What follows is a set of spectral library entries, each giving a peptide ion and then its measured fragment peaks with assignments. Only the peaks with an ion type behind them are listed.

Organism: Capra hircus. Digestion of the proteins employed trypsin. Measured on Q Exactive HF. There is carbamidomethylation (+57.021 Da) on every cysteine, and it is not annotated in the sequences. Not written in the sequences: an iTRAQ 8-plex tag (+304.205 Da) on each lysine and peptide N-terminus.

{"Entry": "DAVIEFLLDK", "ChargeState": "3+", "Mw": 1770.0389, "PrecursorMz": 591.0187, "mz": [832.467, 491.272, 451.313, 703.426, 420.236, 566.341, 679.421, 102.055, 562.346, 979.535, 243.134, 305.209, 463.278, 792.499], "intensity": [100, 75, 61, 55, 43, 41, 35, 34, 23, 23, 13, 11, 8, 5], "ann": ["b5", "b2", "y1", "b4", "b1", "y2", "y3", "E immonium", "a3", "b6", "int. IE", "tag ion", "a2", "y4"]}
Probability correct: 99%

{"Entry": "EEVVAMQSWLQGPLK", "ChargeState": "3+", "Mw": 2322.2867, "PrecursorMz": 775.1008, "mz": [159.091, 832.468, 761.433, 662.361, 451.315, 563.295, 718.474, 963.506, 1160.589, 661.452, 104.053, 829.503, 305.209, 101.071, 434.251, 1091.569, 1178.599, 564.399, 274.120, 634.368, 260.106, 242.148, 846.529, 331.230, 127.087, 155.082], "intensity": [100, 81, 62, 55, 38, 37, 35, 29, 23, 20, 19, 18, 17, 16, 16, 15, 15, 12, 11, 9, 9, 8, 7, 7, 6, 6], "ann": ["W immonium", "b5", "b4", "b3", "y1", "b2", "y4", "b6", "b8-H2O", "y3", "M immonium", "y5-NH3", "tag ion", "Q immonium", "b1", "b7", "b8", "y2", "int. SW", "a3", "int. MQ", "int. LQ", "y5", "y3++", "int. GP-CO", "int. GP"]}
Probability correct: 99%